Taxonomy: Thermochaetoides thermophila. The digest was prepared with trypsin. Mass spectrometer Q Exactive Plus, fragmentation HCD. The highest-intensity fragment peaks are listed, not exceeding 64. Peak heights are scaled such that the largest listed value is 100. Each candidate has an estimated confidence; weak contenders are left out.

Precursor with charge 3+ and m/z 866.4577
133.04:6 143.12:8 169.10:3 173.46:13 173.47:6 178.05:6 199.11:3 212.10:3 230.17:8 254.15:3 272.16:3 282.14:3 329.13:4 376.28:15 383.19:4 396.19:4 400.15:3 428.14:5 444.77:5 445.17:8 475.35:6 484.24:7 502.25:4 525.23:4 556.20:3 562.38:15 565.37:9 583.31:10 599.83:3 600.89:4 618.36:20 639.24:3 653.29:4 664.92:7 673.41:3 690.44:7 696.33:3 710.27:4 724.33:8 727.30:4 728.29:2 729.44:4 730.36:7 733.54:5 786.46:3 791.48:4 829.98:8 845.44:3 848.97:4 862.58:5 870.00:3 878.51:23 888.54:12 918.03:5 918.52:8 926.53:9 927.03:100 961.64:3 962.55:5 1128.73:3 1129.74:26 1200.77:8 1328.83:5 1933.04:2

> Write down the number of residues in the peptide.
Peptide length = 22 residues.

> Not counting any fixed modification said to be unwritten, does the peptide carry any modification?
Yes: a TMT 6/10/11-plex tag on K21 and a TMT 6/10/11-plex tag on K22.

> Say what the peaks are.
internal-AP = 169.10, tag ion = 230.17, internal-PPS = 282.14, y1 = 376.28, internal-PPSN = 396.19, b5-NH3 = 428.14, b5 = 445.17, internal-PPSNE = 525.23, b6-NH3 = 556.20, y6^2 = 565.37, y7^2 = 600.89, y9^2 = 664.92, b8-H2O = 727.30, y10^2 = 729.44, y2 = 733.54, y11^2 = 786.46, y12^2 = 829.98, y3 = 862.58, y13-NH3^2 = 870.00, y13^2 = 878.51, y14-H2O^2 = 918.03, y14-NH3^2 = 918.52, y14^2 = 927.03, y4 = 961.64, y15^2 = 962.55, y6 = 1129.74, y7 = 1200.77, y9 = 1328.83

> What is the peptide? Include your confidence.
SGDNAQTAPPSNEGAAPAVEK[TMT6plex]K[TMT6plex], 99%

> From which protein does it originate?
PWWP domain-containing protein (CTHT_0009460, G0S0B8, Chaetomium thermophilum), residues 2 to 23.